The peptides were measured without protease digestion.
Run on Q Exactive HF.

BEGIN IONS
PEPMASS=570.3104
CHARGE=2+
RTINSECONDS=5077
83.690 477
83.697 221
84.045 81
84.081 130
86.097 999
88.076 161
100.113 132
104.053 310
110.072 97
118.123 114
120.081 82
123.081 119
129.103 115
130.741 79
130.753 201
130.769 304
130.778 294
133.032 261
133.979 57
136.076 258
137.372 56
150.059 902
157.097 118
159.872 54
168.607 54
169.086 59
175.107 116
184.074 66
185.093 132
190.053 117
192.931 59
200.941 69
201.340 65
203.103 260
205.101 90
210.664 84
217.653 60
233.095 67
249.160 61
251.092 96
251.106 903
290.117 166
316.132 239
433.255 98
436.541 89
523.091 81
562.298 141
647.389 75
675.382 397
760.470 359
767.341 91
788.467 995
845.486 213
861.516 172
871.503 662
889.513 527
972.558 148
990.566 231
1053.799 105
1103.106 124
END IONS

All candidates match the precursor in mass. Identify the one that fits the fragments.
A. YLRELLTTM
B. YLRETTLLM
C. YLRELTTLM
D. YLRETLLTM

A, which is YLRELLTTM.

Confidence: 99%
Fragment annotation: E-H2O immonium = 84.045 | L/I immonium = 86.097 | M immonium = 104.053 | Y immonium = 136.076 | y1 = 150.059 | int(TT-CO) = 175.107 | int(TT-H2O) = 185.093 | int(TT) = 203.103 | y2-H2O = 233.095 | a2 = 249.160 | y2 = 251.106 | b3 = 433.255 | b4 = 562.298 | a5 = 647.389 | b5 = 675.382 | a6 = 760.470 | b6 = 788.467 | a7 = 861.516 | b7-H2O = 871.503 | b7 = 889.513 | b8-H2O = 972.558 | b8 = 990.566